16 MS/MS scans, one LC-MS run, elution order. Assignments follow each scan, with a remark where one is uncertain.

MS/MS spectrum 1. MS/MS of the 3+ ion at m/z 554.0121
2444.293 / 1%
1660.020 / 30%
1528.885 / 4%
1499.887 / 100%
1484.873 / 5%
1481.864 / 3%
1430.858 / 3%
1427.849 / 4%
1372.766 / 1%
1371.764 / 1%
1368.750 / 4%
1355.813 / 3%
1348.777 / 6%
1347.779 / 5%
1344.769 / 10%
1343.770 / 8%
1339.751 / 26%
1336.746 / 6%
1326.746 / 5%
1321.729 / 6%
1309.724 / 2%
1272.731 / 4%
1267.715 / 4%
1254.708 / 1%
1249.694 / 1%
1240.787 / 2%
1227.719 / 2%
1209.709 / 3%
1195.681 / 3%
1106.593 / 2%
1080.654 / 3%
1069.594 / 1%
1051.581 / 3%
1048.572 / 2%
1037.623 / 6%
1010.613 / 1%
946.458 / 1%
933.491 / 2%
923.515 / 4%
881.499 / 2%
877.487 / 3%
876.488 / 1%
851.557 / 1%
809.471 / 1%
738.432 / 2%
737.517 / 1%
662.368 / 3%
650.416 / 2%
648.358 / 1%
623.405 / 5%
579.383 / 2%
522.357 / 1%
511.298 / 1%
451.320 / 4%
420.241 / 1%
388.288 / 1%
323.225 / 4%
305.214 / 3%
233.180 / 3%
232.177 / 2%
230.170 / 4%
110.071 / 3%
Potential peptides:
#1 [TMTpro]-K[TMTpro]NADTAK[TMTpro], 0.90
Molecular formula: C54[13C]21H129N13[15N]6O21
Precursor error: +0.5 ppm
Interpreted peaks:
305.214 whole tag
451.320 y1
522.357 y2
623.405 y3
737.517 b1
738.432 y4
809.471 y5
851.557 b2
923.515 y6
1037.623 b4
1209.709 b6
1660.020 precursor

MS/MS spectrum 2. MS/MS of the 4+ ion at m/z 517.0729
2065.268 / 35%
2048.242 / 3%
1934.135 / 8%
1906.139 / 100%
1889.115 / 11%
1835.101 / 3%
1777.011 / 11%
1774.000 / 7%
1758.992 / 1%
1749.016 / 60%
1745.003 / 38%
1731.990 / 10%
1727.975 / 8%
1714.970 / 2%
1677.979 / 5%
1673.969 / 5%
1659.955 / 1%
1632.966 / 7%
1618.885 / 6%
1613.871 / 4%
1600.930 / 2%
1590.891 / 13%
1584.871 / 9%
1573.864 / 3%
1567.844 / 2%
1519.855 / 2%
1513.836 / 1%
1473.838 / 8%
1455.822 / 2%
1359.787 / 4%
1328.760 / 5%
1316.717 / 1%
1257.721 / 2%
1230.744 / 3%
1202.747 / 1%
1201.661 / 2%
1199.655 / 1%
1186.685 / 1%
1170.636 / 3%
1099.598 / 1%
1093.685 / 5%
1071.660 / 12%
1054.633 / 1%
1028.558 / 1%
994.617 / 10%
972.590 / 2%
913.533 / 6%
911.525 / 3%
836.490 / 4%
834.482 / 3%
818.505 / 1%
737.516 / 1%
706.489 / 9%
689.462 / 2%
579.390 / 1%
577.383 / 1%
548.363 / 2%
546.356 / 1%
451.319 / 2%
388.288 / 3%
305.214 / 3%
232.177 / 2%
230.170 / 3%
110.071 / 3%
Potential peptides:
#1 [TMTpro]-K[TMTpro]AADVHEVRK[TMTpro], 0.90
Molecular formula: C73[13C]21H160N20[15N]6O24
Precursor error: -0.0 ppm
Interpreted peaks:
110.071 Imm-H
305.214 whole tag
451.319 y1
689.462 y3-NH3
706.489 y3
737.516 b1
818.505 y4-NH3
972.590 y5
994.617 b4
1054.633 y6-NH3
1071.660 y6
1093.685 b5
1186.685 y7
1202.747 a6
1230.744 b6
1257.721 y8
1328.760 y9
1359.787 b7
2065.268 precursor

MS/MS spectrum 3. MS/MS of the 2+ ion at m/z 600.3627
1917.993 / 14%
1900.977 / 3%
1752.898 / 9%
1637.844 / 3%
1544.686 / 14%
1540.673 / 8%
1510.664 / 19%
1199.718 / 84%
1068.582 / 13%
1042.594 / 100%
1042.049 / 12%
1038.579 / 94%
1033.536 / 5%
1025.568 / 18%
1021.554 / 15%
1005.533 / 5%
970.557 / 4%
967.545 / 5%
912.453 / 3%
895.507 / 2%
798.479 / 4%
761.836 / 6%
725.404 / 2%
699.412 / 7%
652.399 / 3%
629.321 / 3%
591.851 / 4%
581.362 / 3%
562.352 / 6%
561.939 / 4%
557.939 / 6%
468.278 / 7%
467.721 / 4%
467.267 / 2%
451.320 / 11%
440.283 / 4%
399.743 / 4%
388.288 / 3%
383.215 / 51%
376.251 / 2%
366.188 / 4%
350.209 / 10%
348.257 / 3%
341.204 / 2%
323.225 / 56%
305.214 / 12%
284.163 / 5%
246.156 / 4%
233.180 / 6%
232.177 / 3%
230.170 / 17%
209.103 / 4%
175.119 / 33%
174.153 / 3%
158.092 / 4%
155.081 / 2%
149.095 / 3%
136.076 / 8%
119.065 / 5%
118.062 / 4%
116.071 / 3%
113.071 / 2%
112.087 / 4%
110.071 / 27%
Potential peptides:
#1 [TMTpro]-GLSHVLNR, 0.90
Molecular formula: C46[13C]7H91N15[15N]2O14
Precursor error: +0.1 ppm
Interpreted peaks:
110.071 Imm-H
112.087 Imm-R-NH3
158.092 y1-NH3
175.119 y1
305.214 whole tag
341.204 b4-H2O²⁺
350.209 b4²⁺
399.743 b5²⁺
562.352 b3
591.851 precursor-NH3²⁺
699.412 b4
725.404 y6
798.479 b5
1199.718 precursor

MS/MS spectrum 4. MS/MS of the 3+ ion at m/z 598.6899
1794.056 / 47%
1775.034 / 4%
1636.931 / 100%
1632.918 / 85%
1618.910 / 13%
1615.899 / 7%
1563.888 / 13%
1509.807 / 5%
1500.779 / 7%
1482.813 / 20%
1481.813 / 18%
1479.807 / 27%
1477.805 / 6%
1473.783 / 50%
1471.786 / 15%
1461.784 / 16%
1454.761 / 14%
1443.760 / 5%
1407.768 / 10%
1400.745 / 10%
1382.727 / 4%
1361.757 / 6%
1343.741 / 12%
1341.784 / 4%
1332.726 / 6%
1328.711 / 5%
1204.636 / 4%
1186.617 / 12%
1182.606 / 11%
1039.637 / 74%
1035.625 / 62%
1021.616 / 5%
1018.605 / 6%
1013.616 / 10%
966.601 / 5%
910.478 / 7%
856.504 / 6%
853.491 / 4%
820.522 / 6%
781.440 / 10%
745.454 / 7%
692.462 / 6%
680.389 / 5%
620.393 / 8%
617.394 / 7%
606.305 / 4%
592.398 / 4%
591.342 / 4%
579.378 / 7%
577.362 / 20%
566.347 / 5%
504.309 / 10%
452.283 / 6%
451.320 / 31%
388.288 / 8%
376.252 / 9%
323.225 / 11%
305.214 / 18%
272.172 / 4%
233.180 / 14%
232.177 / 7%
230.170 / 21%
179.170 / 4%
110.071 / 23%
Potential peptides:
#1 [TMTpro]-FK[TMTpro]ETNDK[TMTpro], 0.90
Molecular formula: C62[13C]21H135N13[15N]6O23
Precursor error: -1.5 ppm
Interpreted peaks:
305.214 whole tag
451.320 y1
452.283 b1
566.347 y2
680.389 y3
781.440 y4
910.478 y5
1013.616 b3
1343.741 b6
1794.056 precursor

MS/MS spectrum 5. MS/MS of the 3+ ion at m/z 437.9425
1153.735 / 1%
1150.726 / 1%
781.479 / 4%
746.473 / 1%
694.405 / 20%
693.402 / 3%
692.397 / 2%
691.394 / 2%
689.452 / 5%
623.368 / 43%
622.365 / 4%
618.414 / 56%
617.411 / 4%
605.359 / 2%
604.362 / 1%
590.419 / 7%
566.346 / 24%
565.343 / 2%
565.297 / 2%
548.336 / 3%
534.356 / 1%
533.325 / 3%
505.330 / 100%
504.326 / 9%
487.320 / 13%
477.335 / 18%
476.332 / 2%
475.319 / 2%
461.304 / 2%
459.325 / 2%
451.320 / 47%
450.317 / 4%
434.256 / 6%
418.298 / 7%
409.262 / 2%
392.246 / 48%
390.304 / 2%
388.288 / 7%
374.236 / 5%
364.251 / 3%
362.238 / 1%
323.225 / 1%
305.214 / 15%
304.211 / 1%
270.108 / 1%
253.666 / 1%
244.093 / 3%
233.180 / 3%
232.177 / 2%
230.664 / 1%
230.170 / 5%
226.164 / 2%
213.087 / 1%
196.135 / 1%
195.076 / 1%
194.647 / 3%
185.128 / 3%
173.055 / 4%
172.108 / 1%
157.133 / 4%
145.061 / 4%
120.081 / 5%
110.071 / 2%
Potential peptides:
#1 [TMTpro]-SILAGDK[TMTpro], 0.99
Molecular formula: C46[13C]14H104N10[15N]4O17
Precursor error: +0.1 ppm
Interpreted peaks:
145.061 internal GD-CO
157.133 internal LA-CO
173.055 internal GD
185.128 internal LA
226.164 y1²⁺
244.093 internal AGD
305.214 whole tag
364.251 a1
392.246 b1
451.320 y1
477.335 a2
487.320 b2-H2O
505.330 b2
548.336 y2-H2O
566.346 y2
590.419 a3
605.359 y3-H2O
618.414 b3
623.368 y3
689.452 b4
694.405 y4
746.473 b5

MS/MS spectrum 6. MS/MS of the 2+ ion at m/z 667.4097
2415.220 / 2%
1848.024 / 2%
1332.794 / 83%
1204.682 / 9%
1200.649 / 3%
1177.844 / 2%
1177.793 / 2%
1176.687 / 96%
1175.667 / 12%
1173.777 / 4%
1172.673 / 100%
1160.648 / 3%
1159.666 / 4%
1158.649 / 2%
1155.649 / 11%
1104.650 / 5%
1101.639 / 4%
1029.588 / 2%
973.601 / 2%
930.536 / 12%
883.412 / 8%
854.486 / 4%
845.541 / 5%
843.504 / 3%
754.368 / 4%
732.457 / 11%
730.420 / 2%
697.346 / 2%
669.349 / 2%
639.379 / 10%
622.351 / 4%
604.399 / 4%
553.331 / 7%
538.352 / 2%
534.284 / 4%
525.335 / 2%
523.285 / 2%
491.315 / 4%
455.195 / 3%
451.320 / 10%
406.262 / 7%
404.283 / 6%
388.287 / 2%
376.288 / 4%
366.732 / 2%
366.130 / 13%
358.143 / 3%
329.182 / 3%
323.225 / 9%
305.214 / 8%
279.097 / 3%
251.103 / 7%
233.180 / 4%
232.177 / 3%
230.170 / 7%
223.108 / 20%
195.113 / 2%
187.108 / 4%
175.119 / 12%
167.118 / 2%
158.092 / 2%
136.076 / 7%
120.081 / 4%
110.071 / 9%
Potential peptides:
#1 [TMTpro]-VSIQLQSVR, 0.90
Molecular formula: C52[13C]7H105N15[15N]2O17
Precursor error: -0.1 ppm
Interpreted peaks:
158.092 y1-NH3
175.119 y1
305.214 whole tag
376.288 a1
404.283 b1
491.315 b2
604.399 b3
730.420 y6
732.457 b4
843.504 y7
845.541 b5
930.536 y8
973.601 b6

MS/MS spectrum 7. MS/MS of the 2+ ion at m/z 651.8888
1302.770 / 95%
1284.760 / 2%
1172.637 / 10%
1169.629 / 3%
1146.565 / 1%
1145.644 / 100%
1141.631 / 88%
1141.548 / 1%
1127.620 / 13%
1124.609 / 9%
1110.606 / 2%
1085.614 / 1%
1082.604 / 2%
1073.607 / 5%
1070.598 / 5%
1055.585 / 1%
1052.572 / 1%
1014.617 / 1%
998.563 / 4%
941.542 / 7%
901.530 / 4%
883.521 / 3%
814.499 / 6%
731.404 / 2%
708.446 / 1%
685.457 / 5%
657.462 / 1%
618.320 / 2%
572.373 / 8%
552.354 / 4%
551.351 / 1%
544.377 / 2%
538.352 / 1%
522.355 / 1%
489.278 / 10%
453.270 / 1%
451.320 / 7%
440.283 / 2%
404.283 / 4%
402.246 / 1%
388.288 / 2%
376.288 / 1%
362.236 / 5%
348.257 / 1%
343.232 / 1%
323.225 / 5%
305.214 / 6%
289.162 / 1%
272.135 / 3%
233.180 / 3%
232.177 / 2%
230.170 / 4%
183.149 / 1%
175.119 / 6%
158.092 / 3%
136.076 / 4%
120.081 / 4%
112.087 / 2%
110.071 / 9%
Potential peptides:
#1 [TMTpro]-GPLLESLGGR, 0.90
Molecular formula: C51[13C]7H100N14[15N]2O17
Precursor error: +0.2 ppm
Interpreted peaks:
112.087 Imm-R-NH3
158.092 y1-NH3
175.119 y1
272.135 y3-NH3
289.162 y3
305.214 whole tag
362.236 b1
402.246 y4
489.278 y5
544.377 a3
572.373 b3
618.320 y6
657.462 a4
685.457 b4
731.404 y7
814.499 b5
883.521 b6-H2O
901.530 b6
941.542 y9
1014.617 b7
1302.770 precursor

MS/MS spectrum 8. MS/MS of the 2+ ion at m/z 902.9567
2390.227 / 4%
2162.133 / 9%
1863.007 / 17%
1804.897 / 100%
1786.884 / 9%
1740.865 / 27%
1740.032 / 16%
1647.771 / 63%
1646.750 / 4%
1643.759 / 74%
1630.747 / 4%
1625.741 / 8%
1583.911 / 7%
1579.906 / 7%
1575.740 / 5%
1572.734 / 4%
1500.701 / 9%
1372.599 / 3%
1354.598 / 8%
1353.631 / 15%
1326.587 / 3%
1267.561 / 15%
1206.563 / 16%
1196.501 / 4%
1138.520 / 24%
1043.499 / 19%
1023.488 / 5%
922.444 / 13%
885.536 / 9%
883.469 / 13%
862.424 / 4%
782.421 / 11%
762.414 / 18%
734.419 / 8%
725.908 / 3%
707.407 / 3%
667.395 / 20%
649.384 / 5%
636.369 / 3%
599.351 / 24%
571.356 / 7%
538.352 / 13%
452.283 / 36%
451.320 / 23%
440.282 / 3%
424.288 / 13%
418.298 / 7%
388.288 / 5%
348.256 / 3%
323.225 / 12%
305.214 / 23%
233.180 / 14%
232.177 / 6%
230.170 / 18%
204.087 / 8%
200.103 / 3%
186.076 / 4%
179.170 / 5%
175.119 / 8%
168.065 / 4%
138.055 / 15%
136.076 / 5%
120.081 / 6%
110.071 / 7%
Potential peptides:
#1 [TMTpro]-FFYC[Carbamidomethyl]TDESK[TMTpro], 0.99
Molecular formula: C70[13C]14H123N13[15N]4O24S
Precursor error: -0.6 ppm
Interpreted peaks:
120.081 Imm-F
136.076 Imm-Y
305.214 whole tag
424.288 a1
451.320 y1
452.283 b1
538.352 y2
571.356 a2
599.351 b2
649.384 y3-H2O
667.395 y3
734.419 a3
762.414 b3
782.421 y4
883.469 y5
922.444 b4
1023.488 b5
1043.499 y6
1138.520 b6
1206.563 y7
1267.561 b7
1353.631 y8
1354.598 b8
1804.897 precursor

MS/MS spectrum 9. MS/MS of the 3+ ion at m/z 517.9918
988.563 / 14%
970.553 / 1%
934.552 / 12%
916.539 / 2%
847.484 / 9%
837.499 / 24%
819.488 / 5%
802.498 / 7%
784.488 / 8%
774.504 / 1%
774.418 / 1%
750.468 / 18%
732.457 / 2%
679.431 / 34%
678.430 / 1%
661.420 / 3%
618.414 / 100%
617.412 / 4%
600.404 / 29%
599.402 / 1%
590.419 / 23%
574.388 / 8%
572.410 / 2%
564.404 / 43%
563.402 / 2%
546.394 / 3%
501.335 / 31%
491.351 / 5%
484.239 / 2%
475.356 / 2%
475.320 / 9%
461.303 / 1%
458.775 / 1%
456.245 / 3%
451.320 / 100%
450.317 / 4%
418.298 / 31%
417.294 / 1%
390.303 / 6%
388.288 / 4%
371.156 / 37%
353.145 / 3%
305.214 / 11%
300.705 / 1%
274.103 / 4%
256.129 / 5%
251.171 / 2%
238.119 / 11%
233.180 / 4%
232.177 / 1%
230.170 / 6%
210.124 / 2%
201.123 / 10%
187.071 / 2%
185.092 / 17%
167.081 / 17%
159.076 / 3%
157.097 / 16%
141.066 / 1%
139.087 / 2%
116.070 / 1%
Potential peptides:
#1 [TMTpro]-LTVPSADLK[TMTpro], 0.99
Molecular formula: C58[13C]14H124N12[15N]4O20
Precursor error: +0.4 ppm
Interpreted peaks:
141.066 internal SA-H2O
157.097 internal PS-CO
159.076 internal SA
167.081 internal PS-H2O
185.092 internal PS
187.071 internal AD
201.123 internal TV
238.119 internal PSA-H2O
256.129 internal PSA
274.103 internal SAD
305.214 whole tag
371.156 internal PSAD
390.303 a1
418.298 b1
451.320 y1
458.775 y6-H2O²⁺
484.239 internal PSADL
491.351 a2
501.335 b2-H2O
546.394 y2-H2O
564.404 y2
590.419 a3
600.404 b3-H2O
618.414 b3
661.420 y3-H2O
679.431 y3
732.457 y4-H2O
750.468 y4
774.504 a5
784.488 b5-H2O
802.498 b5
819.488 y5-H2O
837.499 y5
916.539 y6-H2O
934.552 y6
970.553 b7-H2O
988.563 b7

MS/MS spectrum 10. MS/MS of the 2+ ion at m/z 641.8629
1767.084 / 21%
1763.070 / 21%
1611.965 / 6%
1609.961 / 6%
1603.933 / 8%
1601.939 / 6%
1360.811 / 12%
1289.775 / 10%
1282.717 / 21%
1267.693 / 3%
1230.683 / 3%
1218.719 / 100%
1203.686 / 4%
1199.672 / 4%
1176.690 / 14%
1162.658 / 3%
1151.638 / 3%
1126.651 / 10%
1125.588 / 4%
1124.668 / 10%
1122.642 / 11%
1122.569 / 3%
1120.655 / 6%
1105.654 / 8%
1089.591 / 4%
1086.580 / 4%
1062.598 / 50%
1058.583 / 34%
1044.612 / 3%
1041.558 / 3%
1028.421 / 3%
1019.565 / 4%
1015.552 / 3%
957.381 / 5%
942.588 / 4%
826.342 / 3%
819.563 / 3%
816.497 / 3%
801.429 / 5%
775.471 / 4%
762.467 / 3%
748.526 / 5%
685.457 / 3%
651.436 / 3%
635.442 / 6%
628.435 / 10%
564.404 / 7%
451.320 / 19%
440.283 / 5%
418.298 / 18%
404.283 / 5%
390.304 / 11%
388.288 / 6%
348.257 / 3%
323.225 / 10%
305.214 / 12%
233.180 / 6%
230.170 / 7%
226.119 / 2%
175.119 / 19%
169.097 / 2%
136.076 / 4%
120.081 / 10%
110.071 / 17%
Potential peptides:
#1 [TMTpro]-IMIAM[Oxidation]LDR, 0.55
#2 [TMTpro]-IM[Oxidation]IAMLDR, 0.35
Interpreted peaks (top candidate):
175.119 y1
305.214 whole tag
390.304 a1
418.298 b1
801.429 y7-CH4SO
816.497 b5-CH4SO
1044.612 b7-CH4SO
1282.717 precursor

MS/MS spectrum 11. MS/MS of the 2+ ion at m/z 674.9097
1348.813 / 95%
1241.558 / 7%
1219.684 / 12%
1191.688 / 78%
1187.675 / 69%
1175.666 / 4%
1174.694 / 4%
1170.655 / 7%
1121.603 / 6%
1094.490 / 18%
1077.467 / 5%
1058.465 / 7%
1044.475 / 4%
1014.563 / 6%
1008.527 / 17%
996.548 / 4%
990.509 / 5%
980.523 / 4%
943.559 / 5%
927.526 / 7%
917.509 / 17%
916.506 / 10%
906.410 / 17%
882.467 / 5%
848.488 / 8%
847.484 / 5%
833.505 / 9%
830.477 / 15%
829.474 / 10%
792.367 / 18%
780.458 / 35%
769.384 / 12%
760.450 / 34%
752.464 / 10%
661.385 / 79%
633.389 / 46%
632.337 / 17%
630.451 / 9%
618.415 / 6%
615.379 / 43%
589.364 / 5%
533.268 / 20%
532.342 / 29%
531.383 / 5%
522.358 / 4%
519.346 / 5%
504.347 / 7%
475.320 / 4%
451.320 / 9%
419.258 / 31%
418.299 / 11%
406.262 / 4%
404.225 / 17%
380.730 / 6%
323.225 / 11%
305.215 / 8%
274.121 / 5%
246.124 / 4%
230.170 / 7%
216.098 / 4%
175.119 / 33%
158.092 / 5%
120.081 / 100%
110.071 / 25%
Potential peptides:
#1 [TMTpro]-TLVSQILDR, 0.90
Molecular formula: C53[13C]7H106N14[15N]2O18
Precursor error: +0.1 ppm
Interpreted peaks:
158.092 y1-NH3
175.119 y1
305.215 whole tag
406.262 b1
519.346 b2
618.415 b3
830.477 y7
833.505 b5
943.559 y8
1174.694 b8
1348.813 precursor
Likely also present: [TMTpro]-NITFFSTNC[Carbamidomethyl]VEGTAR (3+, m/z 674.34): y4 404.225, b2 532.342, y5 533.268, y6 632.337, b3 633.389, b4 780.458, y7 792.367, y8 906.410, b5 927.526, b6 1014.563, y10 1094.490, y11 1241.558

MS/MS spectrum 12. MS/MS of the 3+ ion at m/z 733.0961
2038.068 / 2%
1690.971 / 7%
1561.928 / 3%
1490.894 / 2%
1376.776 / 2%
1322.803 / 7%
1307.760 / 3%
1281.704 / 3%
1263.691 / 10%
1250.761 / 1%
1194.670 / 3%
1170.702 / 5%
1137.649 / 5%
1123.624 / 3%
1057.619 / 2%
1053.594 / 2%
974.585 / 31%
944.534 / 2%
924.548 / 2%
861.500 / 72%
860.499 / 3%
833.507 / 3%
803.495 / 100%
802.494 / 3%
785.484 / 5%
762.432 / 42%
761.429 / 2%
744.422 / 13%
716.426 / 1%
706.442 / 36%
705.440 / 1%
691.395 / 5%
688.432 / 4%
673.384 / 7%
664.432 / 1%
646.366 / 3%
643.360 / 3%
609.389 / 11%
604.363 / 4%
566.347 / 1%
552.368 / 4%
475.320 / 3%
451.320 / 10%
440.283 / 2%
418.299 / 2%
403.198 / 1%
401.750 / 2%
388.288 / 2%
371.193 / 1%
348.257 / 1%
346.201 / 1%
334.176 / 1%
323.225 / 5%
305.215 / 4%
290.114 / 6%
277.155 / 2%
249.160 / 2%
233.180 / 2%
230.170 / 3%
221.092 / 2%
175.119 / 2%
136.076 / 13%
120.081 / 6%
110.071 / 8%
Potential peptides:
#1 [TMTpro]-GLESAVIYGSLPPGTK[TMTpro], 0.99
Molecular formula: C88[13C]14H167N19[15N]4O29
Precursor error: +0.6 ppm
Interpreted peaks:
136.076 Imm-Y
221.092 internal YG
249.160 internal IY-CO
277.155 internal IY
305.215 whole tag
334.176 internal IYG
451.320 y1
475.320 b2
552.368 y2
604.363 b3
609.389 y3
673.384 b4-H2O
688.432 y4-H2O
691.395 b4
706.442 y4
744.422 b5-H2O
762.432 b5
785.484 y5-H2O
803.495 y5
833.507 a6
861.500 b6
974.585 b7
1137.649 b8
1194.670 b9
1263.691 b10-H2O
1281.704 b10
1376.776 b11-H2O

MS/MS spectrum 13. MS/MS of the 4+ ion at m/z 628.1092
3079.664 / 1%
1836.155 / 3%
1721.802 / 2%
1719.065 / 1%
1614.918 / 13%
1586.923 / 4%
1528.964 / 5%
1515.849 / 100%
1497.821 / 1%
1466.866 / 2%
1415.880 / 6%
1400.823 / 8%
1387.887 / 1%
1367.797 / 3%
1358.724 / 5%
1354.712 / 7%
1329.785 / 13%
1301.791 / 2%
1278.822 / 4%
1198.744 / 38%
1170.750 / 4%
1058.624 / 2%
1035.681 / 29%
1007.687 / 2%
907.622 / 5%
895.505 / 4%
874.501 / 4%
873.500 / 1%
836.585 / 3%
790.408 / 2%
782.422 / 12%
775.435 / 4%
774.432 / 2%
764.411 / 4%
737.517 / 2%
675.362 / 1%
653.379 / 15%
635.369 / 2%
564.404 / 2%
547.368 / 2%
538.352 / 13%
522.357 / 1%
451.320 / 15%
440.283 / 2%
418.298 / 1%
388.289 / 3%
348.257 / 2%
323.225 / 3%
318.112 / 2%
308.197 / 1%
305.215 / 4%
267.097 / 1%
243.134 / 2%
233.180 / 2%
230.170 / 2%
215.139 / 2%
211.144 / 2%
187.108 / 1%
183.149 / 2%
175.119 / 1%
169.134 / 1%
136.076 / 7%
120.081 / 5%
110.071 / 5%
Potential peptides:
#1 [TMTpro]-K[TMTpro]VAQYMADVLEDSK[TMTpro], 0.99
Molecular formula: C93[13C]21H188N20[15N]6O33S
Precursor error: -0.1 ppm
Interpreted peaks:
136.076 Imm-Y
215.139 internal LE-CO
243.134 internal LE
305.215 whole tag
318.112 internal MAD
451.320 y1
538.352 y2
635.369 y3-H2O
653.379 y3
737.517 b1
764.411 y4-H2O
782.422 y4
836.585 b2
895.505 y5
907.622 b3
1007.687 a4
1035.681 b4
1170.750 a5
1198.744 b5
1301.791 a6
1329.785 b6
1400.823 b7
1515.849 b8
1586.923 a9
1614.918 b9

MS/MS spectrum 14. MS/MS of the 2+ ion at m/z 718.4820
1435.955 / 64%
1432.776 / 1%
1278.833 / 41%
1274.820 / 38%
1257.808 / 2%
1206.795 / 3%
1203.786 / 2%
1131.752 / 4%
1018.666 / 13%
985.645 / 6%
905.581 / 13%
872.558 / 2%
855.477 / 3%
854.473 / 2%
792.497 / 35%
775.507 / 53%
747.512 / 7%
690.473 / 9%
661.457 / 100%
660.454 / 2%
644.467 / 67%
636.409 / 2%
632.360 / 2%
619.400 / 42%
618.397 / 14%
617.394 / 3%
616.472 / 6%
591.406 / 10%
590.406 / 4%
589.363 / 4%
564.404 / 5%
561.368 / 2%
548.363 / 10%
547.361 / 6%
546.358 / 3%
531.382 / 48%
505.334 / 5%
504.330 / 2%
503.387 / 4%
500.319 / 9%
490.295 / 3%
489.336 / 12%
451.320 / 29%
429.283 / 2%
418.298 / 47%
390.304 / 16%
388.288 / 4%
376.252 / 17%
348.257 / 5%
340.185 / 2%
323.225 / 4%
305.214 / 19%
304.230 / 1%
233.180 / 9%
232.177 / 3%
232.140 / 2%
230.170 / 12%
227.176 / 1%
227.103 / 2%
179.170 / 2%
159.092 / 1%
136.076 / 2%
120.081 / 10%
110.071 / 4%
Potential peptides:
#1 [TMTpro]-LLLMPLK[TMTpro], 0.99
Molecular formula: C56[13C]14H124N10[15N]4O14S
Precursor error: +0.1 ppm
Interpreted peaks:
227.176 internal LL
305.214 whole tag
390.304 a1
418.298 b1
451.320 y1
503.387 a2
531.382 b2
564.404 y2
616.472 a3
644.467 b3
661.457 y3
747.512 a4
775.507 b4
792.497 y4
872.558 b5
905.581 y5
985.645 b6
1018.666 y6
1435.955 precursor

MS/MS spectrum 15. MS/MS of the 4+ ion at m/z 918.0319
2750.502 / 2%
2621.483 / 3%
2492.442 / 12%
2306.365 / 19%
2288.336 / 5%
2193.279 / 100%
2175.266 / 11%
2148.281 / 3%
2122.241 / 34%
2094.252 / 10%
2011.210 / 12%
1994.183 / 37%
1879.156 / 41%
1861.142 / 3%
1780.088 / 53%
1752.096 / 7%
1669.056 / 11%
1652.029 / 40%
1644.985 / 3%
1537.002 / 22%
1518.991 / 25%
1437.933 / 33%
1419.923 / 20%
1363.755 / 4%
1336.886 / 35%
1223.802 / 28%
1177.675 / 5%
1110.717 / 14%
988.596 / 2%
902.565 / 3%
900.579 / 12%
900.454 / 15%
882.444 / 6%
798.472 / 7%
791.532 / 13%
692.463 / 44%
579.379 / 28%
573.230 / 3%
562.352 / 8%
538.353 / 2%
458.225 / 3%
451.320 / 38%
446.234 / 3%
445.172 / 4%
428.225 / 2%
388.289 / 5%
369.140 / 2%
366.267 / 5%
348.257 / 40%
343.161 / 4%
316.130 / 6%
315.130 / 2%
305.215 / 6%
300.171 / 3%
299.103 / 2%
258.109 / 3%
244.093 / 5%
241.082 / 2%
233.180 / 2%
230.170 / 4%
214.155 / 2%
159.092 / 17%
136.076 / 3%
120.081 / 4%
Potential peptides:
#1 [TMTpro]-YK[TMTpro]PIILTVDQVDQALWEEQVLQK[TMTpro], 0.99
Molecular formula: C151[13C]21H277N33[15N]6O47
Precursor error: -0.7 ppm
Interpreted peaks:
136.076 Imm-Y
159.092 Imm-W
244.093 internal DQ
258.109 internal EQ
300.171 internal LW
305.215 whole tag
315.130 internal DQA
316.130 internal WE
343.161 internal VDQ
445.172 internal WEE
451.320 y1
562.352 y2-NH3
573.230 internal WEEQ
579.379 y2
692.463 y3
791.532 y4
900.579 b2
902.565 y5-NH3
988.596 b12-H2O²⁺
1110.717 b4
1177.675 y7
1223.802 b5
1336.886 b6
1363.755 y8
1419.923 b7-H2O
1437.933 b7
1518.991 b8-H2O
1537.002 b8
1652.029 b9
1752.096 a10
1780.088 b10
1861.142 b11-H2O
1879.156 b11
1994.183 b12
2094.252 a13
2122.241 b13
2175.266 b14-H2O
2193.279 b14
2288.336 b15-H2O
2306.365 b15
2492.442 b16
2621.483 b17

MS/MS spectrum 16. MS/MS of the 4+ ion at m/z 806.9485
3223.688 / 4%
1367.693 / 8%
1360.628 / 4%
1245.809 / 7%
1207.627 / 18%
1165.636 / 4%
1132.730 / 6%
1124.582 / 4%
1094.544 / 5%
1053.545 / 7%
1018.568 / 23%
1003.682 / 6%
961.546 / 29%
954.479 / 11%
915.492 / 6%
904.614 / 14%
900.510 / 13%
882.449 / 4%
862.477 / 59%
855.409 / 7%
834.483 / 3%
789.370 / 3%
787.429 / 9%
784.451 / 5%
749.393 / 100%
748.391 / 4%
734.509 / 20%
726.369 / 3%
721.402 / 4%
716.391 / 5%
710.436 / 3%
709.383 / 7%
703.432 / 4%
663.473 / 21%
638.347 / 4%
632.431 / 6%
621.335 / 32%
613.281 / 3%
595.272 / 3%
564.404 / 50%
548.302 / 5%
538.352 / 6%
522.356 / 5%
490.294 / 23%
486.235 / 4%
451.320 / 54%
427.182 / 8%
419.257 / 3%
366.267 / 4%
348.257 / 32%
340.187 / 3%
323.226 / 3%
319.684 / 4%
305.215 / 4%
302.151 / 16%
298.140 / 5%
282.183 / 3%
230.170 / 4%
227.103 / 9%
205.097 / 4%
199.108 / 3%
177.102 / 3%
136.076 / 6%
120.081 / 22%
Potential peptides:
#1 [TMTpro]-NAMQIVGFSDPEAESVLEVVAAVLK[TMTpro], 0.99
Molecular formula: C132[13C]14H240N30[15N]4O44S
Precursor error: -0.3 ppm
Interpreted peaks:
120.081 Imm-F
177.102 internal GF-CO
199.108 internal PE-CO
205.097 internal GF
227.103 internal PE
298.140 internal PEA
305.215 whole tag
419.257 b1
427.182 internal PEAE
451.320 y1
490.294 b2
564.404 y2
613.281 internal PEAESV
621.335 b3
663.473 y3
721.402 a4
734.509 y4
749.393 b4
834.483 a5
862.477 b5
904.614 y6
961.546 b6
1003.682 y7
1018.568 b7
1132.730 y8
1165.636 b8
1245.809 y9
1367.693 b10

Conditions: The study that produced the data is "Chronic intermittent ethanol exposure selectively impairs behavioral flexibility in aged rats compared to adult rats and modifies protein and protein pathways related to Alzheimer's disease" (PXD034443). Species: Rattus norvegicus. The sample: material: hippocampus; time: aged (70 weeks old at start); tmt mix: ethanol gavage and water gavage rats; fraction: 10. Proteins were subjected to digestion with trypsin. The peptides were measured on Q Exactive HF.